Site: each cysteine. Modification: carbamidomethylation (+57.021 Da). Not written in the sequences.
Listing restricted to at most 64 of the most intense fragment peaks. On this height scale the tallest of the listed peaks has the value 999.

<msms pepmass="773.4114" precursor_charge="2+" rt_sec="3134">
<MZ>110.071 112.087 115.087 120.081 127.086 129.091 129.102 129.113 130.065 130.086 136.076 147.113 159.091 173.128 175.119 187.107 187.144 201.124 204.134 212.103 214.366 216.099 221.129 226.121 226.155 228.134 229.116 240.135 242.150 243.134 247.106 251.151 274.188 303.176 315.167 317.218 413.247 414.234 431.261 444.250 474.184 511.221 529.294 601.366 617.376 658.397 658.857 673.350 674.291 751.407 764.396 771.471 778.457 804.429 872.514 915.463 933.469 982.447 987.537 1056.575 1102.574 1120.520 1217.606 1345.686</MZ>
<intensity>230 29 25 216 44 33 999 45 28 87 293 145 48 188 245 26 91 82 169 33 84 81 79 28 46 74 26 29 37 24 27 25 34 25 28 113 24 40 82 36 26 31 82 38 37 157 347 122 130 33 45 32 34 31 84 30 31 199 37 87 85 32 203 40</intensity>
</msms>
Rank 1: SLKDDDTLGGLNLGK
Confidence in the match: 99%
Next best: none
Molecular formula: C65H112N18O25
Calculated monoisotopic mass: 1544.8046 Da
Explained intensity: 51%
Bond coverage: 12 of 14
Source protein: very-long-chain enoyl-CoA reductase (DPMN_174952, A0A9D4E6Y3)
Protein positions: 54-68
Neutral mass: 1544.808 Da
Order not shown by the fragments: S1-L2, G10-L11
Explained peaks: 129.102 (y1-H2O), 130.086 (y1-NH3), 147.113 (y1), 173.128 (a2), 187.107 (y2-NH3), 201.124 (b2), 204.134 (y2), 228.134 (internal LGG), 317.218 (y3), 413.247 (y4-H2O), 414.234 (y4-NH3), 431.261 (y4), 444.250 (b4), 474.184 (internal KDDD), 601.366 (y6), 658.397 (y7), 673.350 (y13(2+)), 674.291 (b6), 764.396 (p-H2O(2+)), 771.471 (y8), 872.514 (y9), 987.537 (y10), 1102.574 (y11), 1217.606 (y12), 1345.686 (y13)

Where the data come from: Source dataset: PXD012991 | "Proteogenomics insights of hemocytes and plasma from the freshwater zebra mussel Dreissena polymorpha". The sample was sourced from Dreissena polymorpha. Proteolysis: trypsin. Measurements were performed with Q Exactive as the instrument.